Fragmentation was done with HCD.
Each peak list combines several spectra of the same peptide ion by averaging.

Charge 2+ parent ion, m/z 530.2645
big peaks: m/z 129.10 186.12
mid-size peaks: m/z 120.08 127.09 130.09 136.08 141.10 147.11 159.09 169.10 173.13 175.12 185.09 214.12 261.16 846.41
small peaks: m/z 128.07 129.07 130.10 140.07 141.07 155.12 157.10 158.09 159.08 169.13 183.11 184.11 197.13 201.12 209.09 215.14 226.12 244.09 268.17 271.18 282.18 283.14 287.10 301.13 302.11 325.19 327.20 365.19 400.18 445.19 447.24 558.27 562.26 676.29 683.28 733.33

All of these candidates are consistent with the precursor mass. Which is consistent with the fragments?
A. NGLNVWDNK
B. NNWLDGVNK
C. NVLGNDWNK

NVLGNDWNK, labeled C. Matched b and y ions per candidate: 3 for A, 2 for B and 8 for C.

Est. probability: 0.99
Peak annotations: 129.10 is y(1)-H2O | 130.09 is y(1)-NH3 | 147.11 is y(1) | 159.09 is immonium W | 186.12 is a(2) | 214.12 is b(2) | 261.16 is y(2) | 287.10 is internal GND | 301.13 is internal WN | 302.11 is internal DW | 327.20 is b(3) | 400.18 is internal LGND | 447.24 is y(3) | 562.26 is y(4) | 733.33 is y(6) | 846.41 is y(7)